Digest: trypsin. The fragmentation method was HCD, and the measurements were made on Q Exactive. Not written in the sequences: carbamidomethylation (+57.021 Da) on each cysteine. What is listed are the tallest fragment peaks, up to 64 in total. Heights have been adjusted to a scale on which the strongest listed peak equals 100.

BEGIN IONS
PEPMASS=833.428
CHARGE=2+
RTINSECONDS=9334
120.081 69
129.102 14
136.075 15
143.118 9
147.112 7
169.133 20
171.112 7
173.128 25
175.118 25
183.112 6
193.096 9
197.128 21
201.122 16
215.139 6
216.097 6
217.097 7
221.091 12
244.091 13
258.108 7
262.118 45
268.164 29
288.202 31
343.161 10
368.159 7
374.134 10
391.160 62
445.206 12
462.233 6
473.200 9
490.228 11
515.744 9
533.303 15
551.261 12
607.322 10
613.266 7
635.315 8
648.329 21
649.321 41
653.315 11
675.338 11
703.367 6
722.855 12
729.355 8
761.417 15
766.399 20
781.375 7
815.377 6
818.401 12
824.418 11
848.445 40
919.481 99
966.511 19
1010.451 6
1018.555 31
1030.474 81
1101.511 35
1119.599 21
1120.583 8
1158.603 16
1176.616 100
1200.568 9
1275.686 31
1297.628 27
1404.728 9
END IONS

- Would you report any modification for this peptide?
  None to report.

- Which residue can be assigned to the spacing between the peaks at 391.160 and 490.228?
  A gap of 99.068 fits valine (V), residue mass 99.068.

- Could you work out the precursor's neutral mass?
  Multiplying (m/z − 1.00728) by 2 gives a neutral mass of 1664.841 Da.

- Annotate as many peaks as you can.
  Imm-F (120.081), int. VA-CO (143.118), int. VA (171.112), int. TV-CO (173.128), y1 (175.118), int. TV-H2O (183.112), int. TV (201.122), int. NE-CO (216.097), int. NE (244.091), b2 (262.118), y2 (288.202), int. NEV (343.161), b3-NH3 (374.134), b3 (391.160), a4 (462.233), b4-NH3 (473.200), b4 (490.228), y5 (533.303), y6 (648.329), b7-H2O (729.355), y7 (761.417), b8 (818.401), prec-H2O++ (824.418), y8 (848.445), y9 (919.481), y10 (1018.555), y11 (1119.599), y12-H2O (1158.603), y12 (1176.616), y13 (1275.686), y14 (1404.728)

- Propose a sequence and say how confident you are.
  #1 FNEVGTVASIDTSGIR [high, 99%]

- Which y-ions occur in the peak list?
  y1, y2, y5, y6, y7, y8, y9, y10, y11, y12, y13 and y14.

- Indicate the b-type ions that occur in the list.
  b2, b3, b4 and b8.